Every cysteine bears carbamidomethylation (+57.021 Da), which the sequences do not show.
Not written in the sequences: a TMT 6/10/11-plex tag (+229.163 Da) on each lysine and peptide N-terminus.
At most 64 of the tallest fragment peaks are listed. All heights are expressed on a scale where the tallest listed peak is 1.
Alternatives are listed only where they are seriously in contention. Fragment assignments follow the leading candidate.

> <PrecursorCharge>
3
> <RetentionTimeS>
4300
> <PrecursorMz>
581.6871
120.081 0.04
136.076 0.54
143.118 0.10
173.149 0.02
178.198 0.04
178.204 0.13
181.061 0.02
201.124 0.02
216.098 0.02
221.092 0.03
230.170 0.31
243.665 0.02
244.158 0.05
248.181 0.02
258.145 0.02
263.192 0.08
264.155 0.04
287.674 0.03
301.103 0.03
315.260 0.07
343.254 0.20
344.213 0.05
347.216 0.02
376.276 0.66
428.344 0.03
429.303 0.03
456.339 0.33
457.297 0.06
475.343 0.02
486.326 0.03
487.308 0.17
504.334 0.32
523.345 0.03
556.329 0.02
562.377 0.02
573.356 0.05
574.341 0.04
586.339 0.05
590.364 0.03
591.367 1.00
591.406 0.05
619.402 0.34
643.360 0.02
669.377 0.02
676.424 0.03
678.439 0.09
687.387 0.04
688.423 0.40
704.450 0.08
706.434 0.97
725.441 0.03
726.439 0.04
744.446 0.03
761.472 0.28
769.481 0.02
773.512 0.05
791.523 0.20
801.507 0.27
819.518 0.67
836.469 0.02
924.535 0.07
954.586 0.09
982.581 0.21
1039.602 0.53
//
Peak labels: 376.276 -> y1 +K | 504.334 -> y2 +Q | 591.367 -> y3 +S | 704.450 -> y4 +I | 761.472 -> y5 +G | 924.535 -> y6 +Y | 343.254 -> b1 +L | 456.339 -> b2 +L | 619.402 -> b3 +Y | 706.434 -> b4 +S | 819.518 -> b5 +L | 982.581 -> b6 +Y | 1039.602 -> b7 +G | 486.326 -> y2-H2O | 487.308 -> y2-NH3 | 244.158 -> y2-NH3++ | 573.356 -> y3-H2O | 574.341 -> y3-NH3 | 287.674 -> y3-NH3++ | 344.213 -> y4-NH3++ | 744.446 -> y5-NH3 | 688.423 -> b4-H2O | 801.507 -> b5-H2O | 315.260 -> a1 | 428.344 -> a2 | 591.406 -> a3 | 678.439 -> a4 | 791.523 -> a5 | 954.586 -> a6 | 201.124 -> internal-SL | 216.098 -> internal-SQ | 221.092 -> internal-YG | 258.145 -> internal-GIS | 136.076 -> imm(Y) | 230.170 -> whole tag
Peptide candidates:
#1 LLYSLYGISQK: 99%
Modifications: only the fixed ones
Calculated mass: 1742.0384 Da
Mass error: +0.6 ppm
Bonds covered: 10 of 10
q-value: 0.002

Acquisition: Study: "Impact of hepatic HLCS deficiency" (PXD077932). Taxon: Mus musculus. Experimental condition: run type: fraction series; material: liver; genotype: Hlcs floxed; time: 24 h fasted; tmt mix: eGFP-injected control and iCre-injected Hlcs liver knockout; fraction: 24. Protein digestion was performed with trypsin. Mass spectrometer Orbitrap Fusion Lumos, fragmentation HCD.